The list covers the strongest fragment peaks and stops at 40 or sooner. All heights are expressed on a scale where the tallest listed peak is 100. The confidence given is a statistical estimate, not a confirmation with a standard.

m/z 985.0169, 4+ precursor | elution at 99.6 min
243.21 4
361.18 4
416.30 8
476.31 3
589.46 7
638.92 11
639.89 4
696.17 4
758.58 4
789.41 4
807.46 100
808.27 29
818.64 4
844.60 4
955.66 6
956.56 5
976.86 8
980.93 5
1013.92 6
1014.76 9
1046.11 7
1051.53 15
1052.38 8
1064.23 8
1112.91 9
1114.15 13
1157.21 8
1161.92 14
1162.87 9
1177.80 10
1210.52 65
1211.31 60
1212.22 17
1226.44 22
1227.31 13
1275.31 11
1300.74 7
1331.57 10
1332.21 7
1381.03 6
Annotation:
- a4+, 361.18
- y4+, 416.30
- b5+, 476.31
- b12++, 589.46
- b13++, 638.92
- y7+, 758.58
- y22+++, 807.46
- y18++, 1013.92
- y20++, 1112.91
- y21++, 1161.92
- b12+ or y33-H2O+++, 1177.80
- y22++, 1210.52
- y24++, 1331.57
- y25++, 1381.03
Ranked matches:
  AFGLSEASETALVLEPPVVSMEVQESHVLETLKPATK (probable, 90%)
Mass error: -1.4 ppm; Intensity explained: 47%; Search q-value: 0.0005; Neutral mass: 3936.038 Da

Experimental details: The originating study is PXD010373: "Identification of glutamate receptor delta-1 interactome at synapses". Source species: Mus musculus. Experimental condition: strain: Swiss; material: brain synaptic membrane fraction; time: postnatal day 15; extract: immunoprecipitation, on-bead tryptic digest. The proteins had been digested by trypsin. Fragment spectra were generated by HCD and measured on Orbitrap Fusion Lumos. Fragment m/z values are accurate only to about 0.5.